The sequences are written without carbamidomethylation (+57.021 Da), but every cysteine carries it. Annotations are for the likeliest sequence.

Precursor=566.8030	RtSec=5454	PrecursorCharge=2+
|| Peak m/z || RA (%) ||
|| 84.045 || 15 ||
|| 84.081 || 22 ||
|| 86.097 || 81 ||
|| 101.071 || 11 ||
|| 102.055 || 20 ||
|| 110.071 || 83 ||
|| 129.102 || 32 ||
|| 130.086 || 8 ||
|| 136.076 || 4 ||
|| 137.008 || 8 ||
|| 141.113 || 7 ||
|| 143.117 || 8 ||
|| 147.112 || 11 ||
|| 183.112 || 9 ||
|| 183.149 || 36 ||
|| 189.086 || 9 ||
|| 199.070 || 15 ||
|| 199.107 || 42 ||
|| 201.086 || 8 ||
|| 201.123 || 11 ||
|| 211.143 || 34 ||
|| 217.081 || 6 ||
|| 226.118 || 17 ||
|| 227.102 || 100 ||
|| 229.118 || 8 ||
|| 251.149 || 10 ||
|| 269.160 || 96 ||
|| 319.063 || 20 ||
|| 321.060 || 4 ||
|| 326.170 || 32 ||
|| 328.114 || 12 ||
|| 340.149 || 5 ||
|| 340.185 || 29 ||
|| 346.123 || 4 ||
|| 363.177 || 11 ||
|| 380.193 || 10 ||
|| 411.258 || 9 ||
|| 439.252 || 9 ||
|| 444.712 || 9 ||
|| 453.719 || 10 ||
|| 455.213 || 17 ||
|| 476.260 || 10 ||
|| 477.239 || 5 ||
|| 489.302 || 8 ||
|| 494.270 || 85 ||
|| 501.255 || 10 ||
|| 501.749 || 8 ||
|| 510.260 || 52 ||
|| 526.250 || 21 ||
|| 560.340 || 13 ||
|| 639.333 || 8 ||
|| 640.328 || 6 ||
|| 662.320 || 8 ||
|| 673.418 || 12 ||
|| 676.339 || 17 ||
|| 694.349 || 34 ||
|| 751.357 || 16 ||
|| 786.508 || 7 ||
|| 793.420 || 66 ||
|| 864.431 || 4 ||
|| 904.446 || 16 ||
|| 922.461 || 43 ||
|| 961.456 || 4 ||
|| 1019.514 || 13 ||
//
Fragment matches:
269.160: y2 +HL
494.270: y4 +PQ
694.349: y6 +EA
793.420: y7 +V
922.461: y8 +E
1019.514: y9 +P
510.260: y9²⁺
211.143: b2 +LP
340.185: b3 +E
439.252: b4 +V
639.333: b6 +EA
501.255: b9²⁺ +PQH
251.149: y2-H2O
380.193: y3-NH3
476.260: y4-H2O
477.239: y4-NH3
676.339: y6-H2O
904.446: y8-H2O
501.749: y9-NH3²⁺
183.149: a2
411.258: a4
199.107: int(PE-CO)
201.086: int(EA)
201.123: int(EV-CO)
226.118: int(PQ)
227.102: int(PE)
229.118: int(EV)
326.170: int(PEV)
363.177: int(PQH)
455.213: int(PEVE)
526.250: int(PEVEA)
84.045: Imm-E-H2O
86.097: Imm-L/I
101.071: Imm-Q
102.055: Imm-E
110.071: Imm-H
First choice: LPEVEAPQHL (confident, 99%)
Modified residues: none
Calculated mass: 1131.5924 Da
Bond coverage: 7 of 9
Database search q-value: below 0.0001
Order not shown by the fragments: E5-A6, P7-Q8

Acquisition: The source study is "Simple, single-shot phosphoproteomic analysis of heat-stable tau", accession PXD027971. The study's record names Macaca mulatta and Rattus norvegicus. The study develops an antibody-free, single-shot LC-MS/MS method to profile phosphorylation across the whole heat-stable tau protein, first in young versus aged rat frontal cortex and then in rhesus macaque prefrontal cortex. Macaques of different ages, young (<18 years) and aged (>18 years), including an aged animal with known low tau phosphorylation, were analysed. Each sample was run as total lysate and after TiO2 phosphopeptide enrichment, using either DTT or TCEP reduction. The proteins underwent trypsin digestion. MS instrument: Q Exactive.